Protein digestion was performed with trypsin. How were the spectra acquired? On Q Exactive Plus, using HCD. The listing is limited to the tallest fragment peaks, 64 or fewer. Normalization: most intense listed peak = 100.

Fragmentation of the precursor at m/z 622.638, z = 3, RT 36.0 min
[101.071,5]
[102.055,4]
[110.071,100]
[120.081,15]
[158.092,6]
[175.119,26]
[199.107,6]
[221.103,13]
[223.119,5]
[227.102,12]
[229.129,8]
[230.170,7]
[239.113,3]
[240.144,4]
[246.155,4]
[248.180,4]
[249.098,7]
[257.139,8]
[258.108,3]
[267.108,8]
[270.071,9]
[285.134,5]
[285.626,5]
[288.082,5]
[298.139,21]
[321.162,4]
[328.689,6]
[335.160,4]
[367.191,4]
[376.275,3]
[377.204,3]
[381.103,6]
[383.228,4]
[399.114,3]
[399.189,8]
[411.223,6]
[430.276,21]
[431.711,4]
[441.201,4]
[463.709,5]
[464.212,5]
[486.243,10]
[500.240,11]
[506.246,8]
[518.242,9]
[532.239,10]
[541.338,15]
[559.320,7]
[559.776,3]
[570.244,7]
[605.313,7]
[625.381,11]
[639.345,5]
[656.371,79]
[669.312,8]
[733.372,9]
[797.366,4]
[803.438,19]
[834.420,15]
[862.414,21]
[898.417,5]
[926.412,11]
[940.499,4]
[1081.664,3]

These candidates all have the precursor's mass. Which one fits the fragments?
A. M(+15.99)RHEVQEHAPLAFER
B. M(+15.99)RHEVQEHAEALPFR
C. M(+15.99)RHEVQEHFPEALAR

C

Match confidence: 0.95
Peaks accounted for:
m/z 175.119: y1
m/z 246.155: y2
m/z 430.276: y4
m/z 559.320: y5
m/z 656.371: y6
m/z 328.689: y6^2
m/z 803.438: y7
m/z 940.499: y8
m/z 441.201: b3
m/z 221.103: b3^2
m/z 570.244: b4
m/z 285.626: b4^2
m/z 669.312: b5
m/z 335.160: b5^2
m/z 797.366: b6
m/z 399.189: b6^2
m/z 926.412: b7
m/z 463.709: b7^2
m/z 532.239: b8^2
m/z 158.092: y1-17
m/z 229.129: y2-17
m/z 639.345: y6-17
m/z 240.144: b2-64
m/z 377.204: b3-64
m/z 506.246: b4-64
m/z 605.313: b5-64
m/z 733.372: b6-64
m/z 862.414: b7-64
m/z 898.417: a7
m/z 199.107: PE-28 internal
m/z 227.102: PE internal
m/z 239.113: HE-28 internal
m/z 249.098: HE-18 internal
m/z 257.139: HF-28 internal
m/z 258.108: QE internal
m/z 267.108: HE internal
m/z 285.134: HF internal
m/z 298.139: PEA internal
m/z 411.223: PEAL internal
m/z 101.071: immonium Q
m/z 102.055: immonium E
m/z 110.071: immonium H
m/z 120.081: immonium F
m/z 464.212: b7^2+i